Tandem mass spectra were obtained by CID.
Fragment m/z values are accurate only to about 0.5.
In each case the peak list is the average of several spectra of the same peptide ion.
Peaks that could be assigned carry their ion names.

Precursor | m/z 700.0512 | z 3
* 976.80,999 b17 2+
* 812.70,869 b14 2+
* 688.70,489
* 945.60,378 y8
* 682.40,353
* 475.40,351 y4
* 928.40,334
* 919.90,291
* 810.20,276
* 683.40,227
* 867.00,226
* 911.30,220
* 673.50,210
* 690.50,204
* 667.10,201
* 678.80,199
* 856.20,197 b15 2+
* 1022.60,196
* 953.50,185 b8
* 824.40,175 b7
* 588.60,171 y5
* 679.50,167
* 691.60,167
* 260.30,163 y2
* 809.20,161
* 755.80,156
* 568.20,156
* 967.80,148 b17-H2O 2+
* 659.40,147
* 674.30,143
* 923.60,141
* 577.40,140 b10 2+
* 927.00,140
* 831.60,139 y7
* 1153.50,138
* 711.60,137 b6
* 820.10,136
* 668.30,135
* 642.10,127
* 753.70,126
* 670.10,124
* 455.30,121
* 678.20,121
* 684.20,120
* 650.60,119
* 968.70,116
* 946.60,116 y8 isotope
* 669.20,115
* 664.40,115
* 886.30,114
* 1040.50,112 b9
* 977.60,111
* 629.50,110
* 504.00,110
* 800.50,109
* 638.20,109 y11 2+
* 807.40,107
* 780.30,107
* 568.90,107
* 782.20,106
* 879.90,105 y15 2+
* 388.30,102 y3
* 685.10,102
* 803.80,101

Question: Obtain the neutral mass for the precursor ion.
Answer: By the relation M = (m/z − 1.00728) × 3, M is 2097.132 Da.

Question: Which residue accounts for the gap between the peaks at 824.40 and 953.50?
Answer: Delta = 129.10; match: glutamate (E) (residue mass 129.04).

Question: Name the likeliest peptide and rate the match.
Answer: LLLNEQIESLNDQLSQLK
Assignment confidence: 99%

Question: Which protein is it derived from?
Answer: Gamma tubulin complex adapter mto1 (mto1, O94488), residues 690 to 707.

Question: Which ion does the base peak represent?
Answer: It is b17 2+ at m/z 976.80: the first 17 residues (LLLNEQIESLNDQLSQL), charge 2+.